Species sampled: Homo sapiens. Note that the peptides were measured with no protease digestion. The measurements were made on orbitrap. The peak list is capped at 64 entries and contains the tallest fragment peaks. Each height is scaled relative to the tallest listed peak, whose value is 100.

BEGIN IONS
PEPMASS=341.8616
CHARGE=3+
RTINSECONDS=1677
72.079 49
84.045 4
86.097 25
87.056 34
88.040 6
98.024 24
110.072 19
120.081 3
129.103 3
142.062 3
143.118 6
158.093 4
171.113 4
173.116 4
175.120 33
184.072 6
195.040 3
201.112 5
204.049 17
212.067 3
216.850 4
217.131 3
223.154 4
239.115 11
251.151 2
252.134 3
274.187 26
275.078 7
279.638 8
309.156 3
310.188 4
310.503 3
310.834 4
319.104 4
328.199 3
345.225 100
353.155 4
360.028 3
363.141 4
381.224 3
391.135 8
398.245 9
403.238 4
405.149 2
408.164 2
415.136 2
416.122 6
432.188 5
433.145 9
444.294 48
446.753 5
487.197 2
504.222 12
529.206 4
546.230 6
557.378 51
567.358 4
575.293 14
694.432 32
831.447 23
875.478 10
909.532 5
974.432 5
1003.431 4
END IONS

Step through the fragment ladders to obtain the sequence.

The precursor is at m/z 341.8616, its charge is 3+, and its neutral mass is 1022.563 Da.

y series, C-terminal residue first, counted from water plus a proton (19.018):
y1 175.120: +156.102 = R
y2 274.187: +99.067 = V
y3 345.225: +71.038 = A
y4 444.294: +99.069 = V
y5 557.378: +113.084 = L/I
y6 694.432: +137.054 = H
y8 909.532: +215.100 = a gap that may be N + T, or Q + S (this step gives no order)
Delta mass, final y ion to intact peptide (MH+): 114.04 = N

Together the steps give N<gap 215.100>HLVAVR, with each open stretch written as its mass. L is written for L/I.

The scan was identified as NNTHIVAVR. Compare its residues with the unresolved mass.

NT accounts for the 215.100 gap (calc. 215.091).
Its calculated mass is 1022.562 Da, and the precursor gives 1022.563.

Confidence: high
Fragment assignments:
72.079,imm V
86.097,imm L/I
87.056,a1
110.072,imm H
143.118,int VA-CO
158.093,y1-NH3
171.113,int VA
173.116,y3++
175.120,y1
212.067,b2-NH3
223.154,int HI-CO
239.115,int TH
251.151,int HI
274.187,y2
328.199,y3-NH3
345.225,y3
353.155,int NTH
398.245,y7++
444.294,y4
446.753,y8-NH3++
557.378,y5
694.432,y6
831.447,b8-H2O
909.532,y8